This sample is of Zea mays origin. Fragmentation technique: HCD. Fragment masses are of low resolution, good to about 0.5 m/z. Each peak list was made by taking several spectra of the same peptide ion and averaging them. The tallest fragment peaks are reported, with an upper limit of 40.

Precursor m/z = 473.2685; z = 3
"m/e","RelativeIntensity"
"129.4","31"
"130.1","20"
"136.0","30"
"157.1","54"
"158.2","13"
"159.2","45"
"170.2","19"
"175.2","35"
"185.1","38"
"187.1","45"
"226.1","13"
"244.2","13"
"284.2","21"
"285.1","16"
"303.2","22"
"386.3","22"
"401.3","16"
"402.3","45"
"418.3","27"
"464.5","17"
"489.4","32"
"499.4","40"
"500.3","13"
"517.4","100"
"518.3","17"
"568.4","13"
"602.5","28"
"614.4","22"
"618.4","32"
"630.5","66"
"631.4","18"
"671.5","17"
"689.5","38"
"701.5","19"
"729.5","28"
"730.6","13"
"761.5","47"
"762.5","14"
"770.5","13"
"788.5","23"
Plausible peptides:
#1 RFNVLVATDVAGR - 99%
Mods: none | Formula: C62H104N20O18 | Monoisotopic mass: 1416.7837 Da | Share of listed intensity explained: 52% | Bond coverage: 7 of 12
Interpreted peaks: 157.1 y1-H2O+ | 175.2 y1+ | 303.2 y3+ | 402.3 y4+ | 418.3 b3+ | 499.4 b4-H2O+ | 500.3 b4-H2O+ isotope | 517.4 y5+ or b4+ | 602.5 a5+ | 618.4 y6+ | 630.5 b5+ | 671.5 y7-H2O+ | 689.5 y7+ | 729.5 b6+ | 730.6 b6+ isotope | 770.5 y8-H2O+ | 788.5 y8+